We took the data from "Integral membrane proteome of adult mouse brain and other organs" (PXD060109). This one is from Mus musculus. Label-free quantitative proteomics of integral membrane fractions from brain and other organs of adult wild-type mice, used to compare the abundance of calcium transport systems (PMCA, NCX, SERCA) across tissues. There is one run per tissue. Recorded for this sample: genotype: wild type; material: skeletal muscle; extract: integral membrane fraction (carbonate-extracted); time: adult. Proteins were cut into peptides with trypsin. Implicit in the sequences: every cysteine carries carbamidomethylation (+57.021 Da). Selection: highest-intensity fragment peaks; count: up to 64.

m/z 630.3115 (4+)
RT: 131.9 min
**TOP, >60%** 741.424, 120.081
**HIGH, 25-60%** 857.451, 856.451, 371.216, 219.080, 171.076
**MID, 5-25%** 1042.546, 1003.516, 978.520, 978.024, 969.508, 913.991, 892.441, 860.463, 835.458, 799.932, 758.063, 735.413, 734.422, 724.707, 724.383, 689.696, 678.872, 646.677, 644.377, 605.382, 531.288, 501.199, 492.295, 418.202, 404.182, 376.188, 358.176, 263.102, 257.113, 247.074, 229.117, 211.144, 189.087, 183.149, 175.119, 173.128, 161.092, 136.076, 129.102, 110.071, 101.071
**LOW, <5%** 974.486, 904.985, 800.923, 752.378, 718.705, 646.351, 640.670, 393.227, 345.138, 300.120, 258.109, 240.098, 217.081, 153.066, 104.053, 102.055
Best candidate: DMTSEQLDEILRDHTEIVFAR [99%]
Modified residues: none
Calculated mass: 2517.2170 Da
Precursor error: -0.0 ppm
Cleavages seen: 15 of 20
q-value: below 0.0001
Order taken from the database: D1-M2, L11-H14, F19-A20
Fragment ions: 120.08 imm(F) | 171.08 internal-TS-H2O | 219.08 a(2) | 857.45 y(14)^2 | 913.99 y(15)^2 | 175.12 y(1) | 247.07 b(2) | 799.93 y(13)^2 | 978.52 y(16)^2 M+1 | 735.41 y(12)^2 | 978.02 y(16)^2 | 189.09 internal-TS | 605.38 y(5) | 110.07 imm(H) | 969.51 y(16)-NH3^2 | 734.42 y(6) | 724.38 y(18)^3 | 1042.55 y(17)^2 | 678.87 y(11)^2 | 835.46 y(7) | 492.30 y(4) | 229.12 internal-LD | 758.06 y(19)^3 | 101.07 imm(Q) | 161.09 internal-TS-CO | 393.23 y(3) | 258.11 internal-EQ | 217.08 internal-SE | 904.99 y(15)-H2O^2 | 240.10 internal-EQ-H2O | 345.14 internal-SEQ | 104.05 imm(M) | 102.06 imm(E)